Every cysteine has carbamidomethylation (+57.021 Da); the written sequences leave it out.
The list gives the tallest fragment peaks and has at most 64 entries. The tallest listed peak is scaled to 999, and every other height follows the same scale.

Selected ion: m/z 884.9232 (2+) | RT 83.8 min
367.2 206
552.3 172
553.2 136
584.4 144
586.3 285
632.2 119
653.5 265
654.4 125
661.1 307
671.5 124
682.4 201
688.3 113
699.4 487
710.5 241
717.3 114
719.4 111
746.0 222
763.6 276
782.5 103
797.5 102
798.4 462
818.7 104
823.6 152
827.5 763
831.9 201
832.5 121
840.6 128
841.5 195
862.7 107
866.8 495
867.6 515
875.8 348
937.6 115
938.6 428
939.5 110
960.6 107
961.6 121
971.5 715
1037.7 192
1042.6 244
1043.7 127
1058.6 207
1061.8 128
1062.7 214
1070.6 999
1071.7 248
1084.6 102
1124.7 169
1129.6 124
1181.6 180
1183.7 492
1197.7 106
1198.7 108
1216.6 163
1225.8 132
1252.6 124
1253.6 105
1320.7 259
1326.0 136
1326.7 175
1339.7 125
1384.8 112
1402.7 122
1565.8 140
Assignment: DYGLHIVSSDESVYGK [confident, 99%]
Calculated monoisotopic mass: 1767.8315 Da; Precursor mass error: +0.2 ppm; Matched intensity: 46%; Bonds covered: 11 of 15; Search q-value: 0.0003; Protein match: DNA polymerase I (polA, O34996); Taxon: Bacillus subtilis; Observed mass: 1767.832 Da
Peaks accounted for: 367.2 [y3], 682.4 [y6], 797.5 [y7], 971.5 [y9], 1070.6 [y10], 1183.7 [y11], 1320.7 [y12], 661.1 [y12 2+], 746.0 [y14 2+], 827.5 [y15 2+], 586.3 [b5], 699.4 [b6], 798.4 [b7], 1216.6 [b11], 1402.7 [b13], 1565.8 [b14], 1198.7 [b11-H2O], 875.8 [parent-H2O 2+], 1071.7 [y10 13C]

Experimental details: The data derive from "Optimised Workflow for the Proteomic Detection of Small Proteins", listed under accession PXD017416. The sample originates from Bacillus subtilis subsp. subtilis str. 168. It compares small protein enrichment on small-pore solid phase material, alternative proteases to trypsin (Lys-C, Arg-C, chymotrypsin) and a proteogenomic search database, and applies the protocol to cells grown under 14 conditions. Cells sonicated; optional small-protein enrichment on 8.5 nm pore styrene-divinylbenzene resin; TCEP/iodoacetamide; digestion with trypsin, Lys-C or Arg-C (RapiGest in main experiment); C18 tips; nanoLC C18 20 cm; top20 CID on Orbitrap Elite or top10 HCD on Q Exactive. Experimental condition: strain: 168 trp+; material: cells; extract: trypsin digest; method: LTQ Orbitrap Elite, CID. Protein cleavage by trypsin. MS/MS fragmentation: CID. MS2 resolution: low (0.5 m/z tolerance).